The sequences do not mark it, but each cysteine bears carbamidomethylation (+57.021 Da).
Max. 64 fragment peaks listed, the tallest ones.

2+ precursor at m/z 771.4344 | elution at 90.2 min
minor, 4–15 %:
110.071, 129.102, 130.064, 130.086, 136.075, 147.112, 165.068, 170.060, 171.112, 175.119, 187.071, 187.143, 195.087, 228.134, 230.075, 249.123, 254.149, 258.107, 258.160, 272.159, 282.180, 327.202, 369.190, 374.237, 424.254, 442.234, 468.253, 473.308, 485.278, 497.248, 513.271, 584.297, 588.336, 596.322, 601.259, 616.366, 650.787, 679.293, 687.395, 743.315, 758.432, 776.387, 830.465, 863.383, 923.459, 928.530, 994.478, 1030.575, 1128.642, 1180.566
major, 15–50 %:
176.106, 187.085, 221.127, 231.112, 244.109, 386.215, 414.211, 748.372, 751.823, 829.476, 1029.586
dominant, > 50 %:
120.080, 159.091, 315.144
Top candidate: AGWVVTVAAVDNLVK [0.99]
Chemical formula: C71H116N18O20 | Error: -4.6 ppm | Residues whose order the peaks leave open: A1-W3, N12-V14
Ion assignments: y(1)-H2O (129.102) | y(1)-NH3 (130.086) | y(1) (147.112) | W immonium (159.091) | int. TVA-H2O (254.149) | int. TVA (272.159) | b(3) (315.144) | int. NLV (327.202) | a(4) (386.215) | b(4) (414.211) | y(4) (473.308) | b(5) (513.271) | y(5) (588.336) | b(6)-H2O (596.322) | y(6) (687.395) | y(7) (758.432) | y(8) (829.476) | y(9) (928.530) | y(10) (1029.586) | y(11) (1128.642)

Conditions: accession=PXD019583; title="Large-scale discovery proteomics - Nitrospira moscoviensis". Biological source: Nitrospira moscoviensis. Experimental condition: run type: fraction series; strain: M-1; genome: NZ_CP011801.1; material: cells; medium: NOB mineral salts medium with nitrite; setting: membrane bioreactor, steady state; extract: soluble protein fraction, high pH reversed-phase fractionated; fraction: high pH fraction 7. The digestion used trypsin. The instrument used was Q Exactive.